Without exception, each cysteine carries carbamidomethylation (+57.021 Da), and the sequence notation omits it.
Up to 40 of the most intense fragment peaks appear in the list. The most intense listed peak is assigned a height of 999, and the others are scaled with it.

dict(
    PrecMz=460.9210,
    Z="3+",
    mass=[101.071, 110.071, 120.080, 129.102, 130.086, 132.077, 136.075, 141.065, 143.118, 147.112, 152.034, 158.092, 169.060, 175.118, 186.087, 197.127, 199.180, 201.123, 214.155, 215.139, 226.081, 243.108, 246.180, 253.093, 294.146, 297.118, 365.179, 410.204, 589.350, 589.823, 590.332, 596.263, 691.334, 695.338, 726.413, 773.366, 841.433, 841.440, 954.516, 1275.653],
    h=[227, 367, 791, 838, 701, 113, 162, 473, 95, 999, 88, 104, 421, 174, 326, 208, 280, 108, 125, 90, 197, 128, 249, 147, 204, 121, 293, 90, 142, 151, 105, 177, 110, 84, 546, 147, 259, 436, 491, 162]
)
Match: ANQLLDHETLVK
Confidence: firm
Runners-up: none in contention
Modified residues: none; Formula: C60H101N17O20; Precursor mass error: +0.2 ppm; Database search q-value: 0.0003; Stretches of unproven order: A1-N2, Q3-L4, E8-L10
Explained peaks: imm. Q (101.071) | imm. H (110.071) | y1-H2O (129.102) | y1-NH3 (130.086) | y1 (147.112) | a2 (158.092) | b2-NH3 (169.060) | b2 (186.087) | int(TL-H2O) (197.127) | int(TL) (215.139) | int(NQ) (243.108) | y2 (246.180) | int(DH) (253.093) | b3-NH3 (297.118) | b4-NH3 (410.204) | y5 (589.350) | y10-NH3++ (589.823) | y6 (726.413) | y7 (841.440) | y8 (954.516)

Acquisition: Cleavage enzyme: trypsin. The data come from Q Exactive. Fragments with a clear isotope pattern were recalculated as singly charged ions.